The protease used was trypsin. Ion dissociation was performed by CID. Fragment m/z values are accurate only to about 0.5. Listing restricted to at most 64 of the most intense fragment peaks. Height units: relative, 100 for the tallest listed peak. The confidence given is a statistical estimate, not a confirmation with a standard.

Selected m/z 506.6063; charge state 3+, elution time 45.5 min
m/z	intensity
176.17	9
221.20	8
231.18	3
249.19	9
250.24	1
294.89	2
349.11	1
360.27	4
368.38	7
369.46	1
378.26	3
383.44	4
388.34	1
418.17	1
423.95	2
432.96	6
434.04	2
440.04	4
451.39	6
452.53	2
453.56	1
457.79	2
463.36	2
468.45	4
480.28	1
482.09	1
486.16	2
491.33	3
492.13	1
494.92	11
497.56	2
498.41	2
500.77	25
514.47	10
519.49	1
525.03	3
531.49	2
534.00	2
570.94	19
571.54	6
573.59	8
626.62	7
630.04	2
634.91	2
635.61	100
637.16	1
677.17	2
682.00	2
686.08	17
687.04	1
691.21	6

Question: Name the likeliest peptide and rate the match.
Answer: FTEIYEFHK[TMTpro], probability 99%

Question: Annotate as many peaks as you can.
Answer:
ion	m/z
a2	221.20
b2-18	231.18
b2	249.19
b3-18	360.27
y3^2	368.38
b3	378.26
y4^2	432.96
y1	451.39
y1 M+1	452.53
b4	491.33
b4 M+1	492.13
precursor-18^3	500.77
y5^2	514.47
y6^2	570.94
y7^2	635.61
y8^2	686.08